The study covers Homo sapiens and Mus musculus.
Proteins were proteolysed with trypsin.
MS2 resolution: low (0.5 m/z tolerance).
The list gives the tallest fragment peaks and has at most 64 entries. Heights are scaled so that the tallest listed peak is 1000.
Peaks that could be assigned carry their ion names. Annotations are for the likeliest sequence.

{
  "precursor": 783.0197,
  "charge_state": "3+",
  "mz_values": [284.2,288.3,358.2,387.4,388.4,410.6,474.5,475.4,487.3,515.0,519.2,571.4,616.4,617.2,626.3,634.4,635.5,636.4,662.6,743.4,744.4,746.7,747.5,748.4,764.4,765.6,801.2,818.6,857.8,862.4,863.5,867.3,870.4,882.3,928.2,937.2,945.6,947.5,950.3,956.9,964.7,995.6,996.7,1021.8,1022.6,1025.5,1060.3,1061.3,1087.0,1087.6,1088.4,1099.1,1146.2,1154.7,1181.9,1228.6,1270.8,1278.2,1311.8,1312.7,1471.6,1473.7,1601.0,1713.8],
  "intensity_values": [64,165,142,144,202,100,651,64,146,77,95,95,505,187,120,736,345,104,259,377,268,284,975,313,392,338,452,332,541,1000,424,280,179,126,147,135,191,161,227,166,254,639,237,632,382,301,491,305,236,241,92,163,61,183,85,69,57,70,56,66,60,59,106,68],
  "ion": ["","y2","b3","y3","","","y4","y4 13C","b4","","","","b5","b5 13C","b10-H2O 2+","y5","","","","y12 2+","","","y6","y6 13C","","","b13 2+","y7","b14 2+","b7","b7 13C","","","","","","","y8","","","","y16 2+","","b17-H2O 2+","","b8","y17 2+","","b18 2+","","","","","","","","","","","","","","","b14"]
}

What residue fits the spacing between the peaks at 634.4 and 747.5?
The spacing of 113.1 matches leucine or isoleucine (L/I), whose residue mass is 113.1.

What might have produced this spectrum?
{"DLEEEFVYEDMEALC[Carbamidomethyl]SVLR": "secure"}

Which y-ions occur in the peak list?
y2, y3, y4, y5, y6, y7, y8, y12, y16 and y17.